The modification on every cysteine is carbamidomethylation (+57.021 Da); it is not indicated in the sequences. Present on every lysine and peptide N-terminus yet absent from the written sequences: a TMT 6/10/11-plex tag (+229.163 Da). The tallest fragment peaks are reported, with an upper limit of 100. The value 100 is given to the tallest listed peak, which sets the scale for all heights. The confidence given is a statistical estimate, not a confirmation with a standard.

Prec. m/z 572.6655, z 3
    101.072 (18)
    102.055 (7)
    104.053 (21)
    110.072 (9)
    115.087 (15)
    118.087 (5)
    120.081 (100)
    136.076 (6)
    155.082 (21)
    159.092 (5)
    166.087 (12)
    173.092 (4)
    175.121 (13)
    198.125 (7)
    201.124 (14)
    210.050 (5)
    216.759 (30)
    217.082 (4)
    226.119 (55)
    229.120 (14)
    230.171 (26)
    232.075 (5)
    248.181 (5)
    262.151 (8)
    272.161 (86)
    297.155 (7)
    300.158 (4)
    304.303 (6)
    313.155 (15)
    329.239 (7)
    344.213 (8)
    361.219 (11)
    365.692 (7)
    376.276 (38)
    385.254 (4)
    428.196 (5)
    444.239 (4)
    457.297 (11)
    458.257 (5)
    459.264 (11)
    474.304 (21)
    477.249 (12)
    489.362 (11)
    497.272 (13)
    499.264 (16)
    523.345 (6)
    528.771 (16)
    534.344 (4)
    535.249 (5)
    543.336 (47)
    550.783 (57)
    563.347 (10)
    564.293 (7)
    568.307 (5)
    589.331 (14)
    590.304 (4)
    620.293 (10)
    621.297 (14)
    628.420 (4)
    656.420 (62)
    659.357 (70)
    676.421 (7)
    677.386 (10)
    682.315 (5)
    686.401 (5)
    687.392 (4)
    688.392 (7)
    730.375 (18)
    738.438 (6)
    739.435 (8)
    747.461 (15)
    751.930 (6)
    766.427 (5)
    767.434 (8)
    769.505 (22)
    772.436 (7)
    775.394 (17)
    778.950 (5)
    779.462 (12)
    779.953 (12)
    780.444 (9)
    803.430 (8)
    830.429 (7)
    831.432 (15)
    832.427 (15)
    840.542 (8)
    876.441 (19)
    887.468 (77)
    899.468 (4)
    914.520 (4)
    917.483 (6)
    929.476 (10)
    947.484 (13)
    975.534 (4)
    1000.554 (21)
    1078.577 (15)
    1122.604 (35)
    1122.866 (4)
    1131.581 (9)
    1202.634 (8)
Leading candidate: VVDLLATDADIVSR - 99%
Theoretical neutral mass: 1714.9668 Da
Precursor error: +4.6 ppm
Matched intensity: 20%
Cleavages seen: 11 of 13
Observed mass: 1714.975 Da
Peak assignments: b4 656.420, b3 543.336, cleaved tag 230.171, b5 769.505, y4 474.304, y8 876.441, y7 775.394, y5 589.331, y9 947.484, y1 175.121, y3 361.219, y9-H2O 929.476, b6 840.542, y2 262.151, b1 329.239, a4 628.420

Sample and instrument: Species of origin: Rattus norvegicus. Sample details: material: adenohypophysis; multiplexed conditions: negative control and GnRH (gonadorelin) treated. The enzyme used for digestion was trypsin. Instrument: Q Exactive HF, HCD.